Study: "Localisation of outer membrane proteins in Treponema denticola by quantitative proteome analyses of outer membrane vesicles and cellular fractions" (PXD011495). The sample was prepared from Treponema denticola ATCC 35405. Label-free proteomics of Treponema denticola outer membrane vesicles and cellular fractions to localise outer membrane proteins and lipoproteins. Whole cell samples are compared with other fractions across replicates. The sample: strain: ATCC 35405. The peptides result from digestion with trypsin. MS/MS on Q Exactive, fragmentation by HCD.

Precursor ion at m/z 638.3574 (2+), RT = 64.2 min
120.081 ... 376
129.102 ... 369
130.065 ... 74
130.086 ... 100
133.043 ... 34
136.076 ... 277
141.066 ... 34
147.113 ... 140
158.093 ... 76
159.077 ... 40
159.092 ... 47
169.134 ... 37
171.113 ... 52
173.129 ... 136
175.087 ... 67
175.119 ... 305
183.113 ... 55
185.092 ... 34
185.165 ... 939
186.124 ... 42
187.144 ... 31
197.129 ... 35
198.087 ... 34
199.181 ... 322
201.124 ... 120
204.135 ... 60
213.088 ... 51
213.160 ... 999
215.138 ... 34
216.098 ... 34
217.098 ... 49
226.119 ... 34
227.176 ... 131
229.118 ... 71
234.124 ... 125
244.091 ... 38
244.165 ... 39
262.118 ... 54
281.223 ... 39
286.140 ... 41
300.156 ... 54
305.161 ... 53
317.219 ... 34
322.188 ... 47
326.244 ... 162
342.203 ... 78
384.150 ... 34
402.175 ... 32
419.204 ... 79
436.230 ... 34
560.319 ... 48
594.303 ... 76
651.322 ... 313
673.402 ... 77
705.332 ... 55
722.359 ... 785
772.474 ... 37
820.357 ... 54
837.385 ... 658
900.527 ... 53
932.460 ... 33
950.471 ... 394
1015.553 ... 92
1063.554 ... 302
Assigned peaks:
imm F: 120.081
GT-H2O internal: 141.066
y1-NH3: 158.093
GT internal: 159.077
y1: 175.119
a2: 185.165
TN-H2O internal: 198.087
II-CO internal: 199.181
ID-CO internal: 201.124
b2: 213.160
TN internal: 216.098
II internal: 227.176
ID internal: 229.118
NF-CO internal: 234.124
DAG internal: 244.091
NF internal: 262.118
IDA internal: 300.156
y2-NH3: 305.161
y2: 322.188
b3: 326.244
IID internal: 342.203
y3: 436.230
y5: 594.303
y6: 651.322
y7-NH3: 705.332
y7: 722.359
y8-NH3: 820.357
y8: 837.385
y9-H2O: 932.460
y9: 950.471
y10: 1063.554
Candidate peptides:
1. VIIIDAGGTNFR, 99%
Elemental formula: C57H94N16O17
Error: +1.5 ppm
Matched intensity: 74%
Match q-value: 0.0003
Order not fixed by the main ion series: V1-I2, G8-T9